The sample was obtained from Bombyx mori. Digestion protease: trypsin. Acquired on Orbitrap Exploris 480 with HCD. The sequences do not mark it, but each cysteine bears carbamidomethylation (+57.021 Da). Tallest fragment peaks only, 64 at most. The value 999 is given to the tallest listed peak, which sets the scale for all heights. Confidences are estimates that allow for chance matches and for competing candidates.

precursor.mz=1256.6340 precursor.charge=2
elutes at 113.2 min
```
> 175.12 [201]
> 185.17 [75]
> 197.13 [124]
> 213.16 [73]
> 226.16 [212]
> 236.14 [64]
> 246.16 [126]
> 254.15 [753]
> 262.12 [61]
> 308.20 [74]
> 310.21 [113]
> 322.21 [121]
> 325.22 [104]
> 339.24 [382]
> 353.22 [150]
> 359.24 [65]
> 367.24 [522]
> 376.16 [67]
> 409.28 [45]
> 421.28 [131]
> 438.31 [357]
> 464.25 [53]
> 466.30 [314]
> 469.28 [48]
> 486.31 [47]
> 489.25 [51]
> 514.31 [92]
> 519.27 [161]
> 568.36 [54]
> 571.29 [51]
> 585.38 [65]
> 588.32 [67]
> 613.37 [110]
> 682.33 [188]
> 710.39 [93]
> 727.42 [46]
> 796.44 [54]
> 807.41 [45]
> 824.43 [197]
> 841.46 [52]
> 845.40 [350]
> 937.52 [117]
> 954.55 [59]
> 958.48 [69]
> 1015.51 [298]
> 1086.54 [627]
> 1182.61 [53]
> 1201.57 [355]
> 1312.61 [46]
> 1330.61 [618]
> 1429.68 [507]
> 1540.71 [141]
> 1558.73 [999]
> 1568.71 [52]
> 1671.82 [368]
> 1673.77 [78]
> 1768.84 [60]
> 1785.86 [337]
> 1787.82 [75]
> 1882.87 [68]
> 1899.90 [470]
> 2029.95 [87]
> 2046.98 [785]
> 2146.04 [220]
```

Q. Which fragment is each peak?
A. y1 (175.12), y2 (246.16), y3 (359.24), y4 (519.27), y5 (682.33), y6 (845.40), y7 (958.48), y8 (1015.51), y9 (1086.54), y10 (1201.57), y11 (1330.61), y12 (1429.68), y13 (1558.73), y14 (1671.82), y15 (1785.86), y16 (1899.90), y17 (2046.98), y18 (2146.04), b3 (254.15), b4 (367.24), b5 (466.30), b6 (613.37), b7 (727.42), b8 (841.46), b9 (954.55), y11-H2O (1312.61), y13-H2O (1540.71), y15-NH3 (1768.84), y16-NH3 (1882.87), y17-NH3 (2029.95), b3-H2O (236.14), b7-NH3 (710.39), b8-NH3 (824.43), b9-NH3 (937.52), a3 (226.16), a4 (339.24), a5 (438.31), internal VL-CO (185.17), internal PV (197.13), internal VL (213.16), internal FN (262.12), internal PVL (310.21), internal FNN (376.16), internal PVLV (409.28), internal FNNI (489.25)

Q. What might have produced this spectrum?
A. GPVLVFNNIEVEDAGIYYCIAR - confident

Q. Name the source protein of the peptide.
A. Hemolin (A0A8R2R804), residues 3142 to 3163 (other genes whose proteins hold it: 9).

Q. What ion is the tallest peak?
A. m/z: 1558.73 | Ion: y13 | Description: the last 13 residues (EVEDAGIYYCIAR), charge 1+